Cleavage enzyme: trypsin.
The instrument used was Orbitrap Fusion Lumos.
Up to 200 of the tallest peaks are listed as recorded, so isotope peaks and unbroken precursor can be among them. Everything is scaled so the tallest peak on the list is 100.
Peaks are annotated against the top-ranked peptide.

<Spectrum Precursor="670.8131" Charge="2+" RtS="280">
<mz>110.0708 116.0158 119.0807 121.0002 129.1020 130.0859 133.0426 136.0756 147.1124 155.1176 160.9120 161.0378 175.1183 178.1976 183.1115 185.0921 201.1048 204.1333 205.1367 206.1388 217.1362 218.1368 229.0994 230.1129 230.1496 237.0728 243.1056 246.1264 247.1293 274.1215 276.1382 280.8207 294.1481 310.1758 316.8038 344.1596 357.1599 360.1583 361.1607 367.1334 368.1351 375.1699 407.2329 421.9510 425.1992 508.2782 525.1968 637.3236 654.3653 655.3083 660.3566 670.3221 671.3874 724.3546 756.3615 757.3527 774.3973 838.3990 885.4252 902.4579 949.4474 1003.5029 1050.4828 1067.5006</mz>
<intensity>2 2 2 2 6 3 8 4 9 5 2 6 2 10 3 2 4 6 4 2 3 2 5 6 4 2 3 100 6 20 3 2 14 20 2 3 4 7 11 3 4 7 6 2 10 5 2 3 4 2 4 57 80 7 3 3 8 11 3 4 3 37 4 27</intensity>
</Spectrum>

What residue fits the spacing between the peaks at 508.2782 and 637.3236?
The residue mass of glutamate (E) is 129.0426, which matches the gap of 129.0454.

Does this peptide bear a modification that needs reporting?
Yes. Modification list: carbamidomethylation on C1 and oxidation on M10.

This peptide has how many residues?
11 amino acid residues.

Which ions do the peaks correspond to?
147.11: y1+
294.15: y2+
407.23: y3+
508.28: y4+
637.32: y5+
724.35: y6+
838.40: y7+
1067.50: y9+
274.12: b2+
375.17: b3+
129.10: y1-H2O+
130.09: y1-NH3+
230.15: y2-CH4SO+
276.14: y2-H2O+
660.36: y6-CH4SO+
774.40: y7-CH4SO+
902.46: y8-CH4SO+
1003.50: y9-CH4SO+
1050.48: y9-NH3+
357.16: b3-H2O+
133.04: a1+
246.13: a2+
230.11: int TQ
247.13: a2+ isotope

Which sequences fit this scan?
C(+57.02)ITQNSETIM(+15.99)K [almost certain]

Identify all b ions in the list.
b2 and b3.